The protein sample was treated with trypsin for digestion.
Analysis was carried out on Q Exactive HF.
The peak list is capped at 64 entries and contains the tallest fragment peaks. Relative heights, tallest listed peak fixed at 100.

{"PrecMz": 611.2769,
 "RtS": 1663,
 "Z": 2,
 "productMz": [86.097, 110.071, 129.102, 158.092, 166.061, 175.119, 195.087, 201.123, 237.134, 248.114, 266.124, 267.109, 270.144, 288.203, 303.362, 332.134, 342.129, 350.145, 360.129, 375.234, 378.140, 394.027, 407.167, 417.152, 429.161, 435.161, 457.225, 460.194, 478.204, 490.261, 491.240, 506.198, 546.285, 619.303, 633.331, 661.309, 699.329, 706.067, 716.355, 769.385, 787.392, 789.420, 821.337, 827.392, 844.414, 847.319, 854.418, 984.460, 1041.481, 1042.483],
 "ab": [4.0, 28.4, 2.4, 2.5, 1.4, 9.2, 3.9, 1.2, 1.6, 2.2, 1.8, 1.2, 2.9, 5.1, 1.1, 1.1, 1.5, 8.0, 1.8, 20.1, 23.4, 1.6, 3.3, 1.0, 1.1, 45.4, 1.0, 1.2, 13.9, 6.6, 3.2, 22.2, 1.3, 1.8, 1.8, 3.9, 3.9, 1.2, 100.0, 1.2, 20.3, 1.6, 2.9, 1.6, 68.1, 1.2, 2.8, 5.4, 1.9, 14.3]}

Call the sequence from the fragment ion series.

The neutral mass of the precursor (m/z 611.2769, 2+) is 1220.539 Da.

y ladder (C-terminus first), start = water + proton (19.018):
y1 175.119: +156.101 = R
y2 288.203: +113.084 = L/I
y3 375.234: +87.031 = S
y4 490.261: +115.027 = D
y5 619.303: +129.042 = E
y6 716.355: +97.052 = P
y7 787.392: +71.037 = A
y8 844.414: +57.022 = G
Interval from the last y ion to the full peptide (MH+): 377.13 = an unread stretch

Start at 1.007 (a proton) and follow the b series from the N-terminus:
b ion 378.140: +377.133 = an unread stretch
b ion 435.161: +57.021 = G
b ion 506.198: +71.037 = A
b ion 847.319: +341.121 = an unread stretch
Remainder from the last b ion to MH+ minus water: 356.22 = an unread stretch

These steps get as far as <377.133>GAPEDSLR, leaving the gaps open. L is written for L/I.

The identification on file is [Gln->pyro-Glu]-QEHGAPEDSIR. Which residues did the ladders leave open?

[Gln->pyro-Glu]-QEH accounts for the 377.133 gap (calc. 377.134).
Calculated mass 1220.542 Da; observed 1220.539 Da.

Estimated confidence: near certain
Peak annotations: y6 = 716.355; y8 = 844.414; b4 = 435.161; immonium H = 110.071; b3 = 378.140; b5 = 506.198; y7 = 787.392; y3 = 375.234; a5 = 478.204; y1 = 175.119; a3 = 350.145; y4 = 490.261; y2 = 288.203; immonium L/I = 86.097; int HG = 195.087; y6-17 = 699.329; a4 = 407.167; y9^2 = 491.240; y1-17 = 158.092; b3-18 = 360.129; y5 = 619.303; int HGA = 266.124; y8-17 = 827.392; int PED = 342.129; b8 = 847.319; int SI = 201.123; y7-18 = 769.385; int EH = 267.109; int PEDS = 429.161; b4-18 = 417.152